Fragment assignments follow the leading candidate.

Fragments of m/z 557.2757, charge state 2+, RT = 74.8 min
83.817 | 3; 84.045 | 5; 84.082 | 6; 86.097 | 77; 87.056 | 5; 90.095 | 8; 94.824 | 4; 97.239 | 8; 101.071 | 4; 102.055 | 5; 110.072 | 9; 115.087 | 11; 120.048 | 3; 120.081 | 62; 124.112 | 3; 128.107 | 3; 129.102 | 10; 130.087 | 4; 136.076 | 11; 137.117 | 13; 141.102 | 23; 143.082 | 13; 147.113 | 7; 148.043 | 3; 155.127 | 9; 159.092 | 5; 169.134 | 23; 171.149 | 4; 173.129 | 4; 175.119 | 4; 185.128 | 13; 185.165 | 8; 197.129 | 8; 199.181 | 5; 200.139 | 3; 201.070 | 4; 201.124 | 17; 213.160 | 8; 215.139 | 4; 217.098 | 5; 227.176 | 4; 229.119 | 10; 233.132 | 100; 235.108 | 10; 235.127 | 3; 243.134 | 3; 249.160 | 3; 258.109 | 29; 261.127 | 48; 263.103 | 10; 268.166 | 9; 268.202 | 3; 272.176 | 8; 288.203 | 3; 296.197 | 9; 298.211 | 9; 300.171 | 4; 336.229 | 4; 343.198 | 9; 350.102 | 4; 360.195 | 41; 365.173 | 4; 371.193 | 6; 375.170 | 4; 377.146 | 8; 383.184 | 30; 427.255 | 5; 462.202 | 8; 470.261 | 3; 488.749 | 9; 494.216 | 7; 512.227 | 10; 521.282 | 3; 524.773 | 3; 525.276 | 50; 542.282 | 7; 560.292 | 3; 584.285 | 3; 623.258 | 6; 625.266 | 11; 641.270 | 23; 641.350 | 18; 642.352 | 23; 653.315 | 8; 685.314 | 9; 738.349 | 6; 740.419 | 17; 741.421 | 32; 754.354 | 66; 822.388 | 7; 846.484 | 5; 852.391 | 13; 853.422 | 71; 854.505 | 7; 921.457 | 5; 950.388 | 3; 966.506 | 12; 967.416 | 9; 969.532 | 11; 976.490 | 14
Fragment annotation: 155.127: y1; 383.184: y2; 512.227: y3; 641.270: y4; 754.354: y5; 853.422: y6; 966.506: y7; 261.127: b2; 360.195: b3; 137.117: y1-H2O; 365.173: y2-H2O; 494.216: y3-H2O; 623.258: y4-H2O; 197.129: b2-CH4SO; 296.197: b3-CH4SO; 120.048: a1; 233.132: a2; 525.276: p-CH4SO²⁺; 84.045: immonium E-H2O; 86.097: immonium L/I; 102.055: immonium E
Proposed peptide: M[+15.9949]LVIEEC[+125.0477]K[+8.0142] [secure, 99%]
Calculated mass: 1112.5337 Da
Precursor mass error: +2.8 ppm
Bond coverage: 7 of 7
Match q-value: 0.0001
Precursor neutral mass: 1112.537 Da
Order not shown by the fragments: none

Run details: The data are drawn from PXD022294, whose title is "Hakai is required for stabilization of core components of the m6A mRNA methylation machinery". The sample originates from Drosophila melanogaster. Sample details: strain: S2R+; material: cells; silac mix: Hakai knockdown (heavy) vs lacZ control knockdown (light), forward. The protein sample was treated with trypsin for digestion. Instrument used: Q Exactive Plus. Fragmentation used: HCD.